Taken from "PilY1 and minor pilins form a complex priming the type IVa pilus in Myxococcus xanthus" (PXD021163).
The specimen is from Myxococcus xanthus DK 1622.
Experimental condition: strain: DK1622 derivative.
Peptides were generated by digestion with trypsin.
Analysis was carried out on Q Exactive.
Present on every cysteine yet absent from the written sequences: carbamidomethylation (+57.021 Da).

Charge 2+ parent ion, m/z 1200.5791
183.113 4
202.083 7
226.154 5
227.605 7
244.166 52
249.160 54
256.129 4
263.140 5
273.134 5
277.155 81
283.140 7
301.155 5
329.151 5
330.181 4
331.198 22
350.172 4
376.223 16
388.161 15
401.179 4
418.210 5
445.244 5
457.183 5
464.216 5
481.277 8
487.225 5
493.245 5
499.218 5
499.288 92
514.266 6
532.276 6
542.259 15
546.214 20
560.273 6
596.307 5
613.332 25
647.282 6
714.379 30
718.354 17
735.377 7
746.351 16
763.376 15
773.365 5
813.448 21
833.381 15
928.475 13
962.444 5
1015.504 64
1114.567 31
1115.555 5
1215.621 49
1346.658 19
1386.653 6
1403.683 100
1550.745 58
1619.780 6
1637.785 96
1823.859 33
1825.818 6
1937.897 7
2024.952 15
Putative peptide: LYVSNWSFGMTVSDVTNPASPK 0.99
Error: -1.3 ppm; Source protein: Lipoprotein (MXAN_2423, Q1D9N0); Protein positions: 324-345; Organism: Myxococcus xanthus; Neutral mass: 2399.144 Da
Identified fragments: 202.08 -> internal-SN, 226.15 -> y2-H2O, 244.17 -> y2, 249.16 -> a2, 256.13 -> internal-PAS, 263.14 -> internal-YV, 277.16 -> b2, 283.14 -> internal-NPA, 331.20 -> y3, 350.17 -> internal-YVS, 376.22 -> b3, 388.16 -> internal-SNW, 445.24 -> b4-H2O, 464.22 -> internal-YVSN, 481.28 -> y5-H2O, 499.29 -> y5, 560.27 -> b5-NH3, 596.31 -> y6-NH3, 613.33 -> y6, 714.38 -> y7, 735.38 -> a6, 746.35 -> b6-NH3, 763.38 -> b6, 813.45 -> y8, 833.38 -> b7-NH3, 928.48 -> y9, 1015.50 -> y10, 1114.57 -> y11, 1215.62 -> y12, 1346.66 -> y13, 1386.65 -> y14-NH3, 1403.68 -> y14, 1550.75 -> y15, 1619.78 -> y16-H2O, 1637.79 -> y16, 1823.86 -> y17, 1937.90 -> y18, 2024.95 -> y19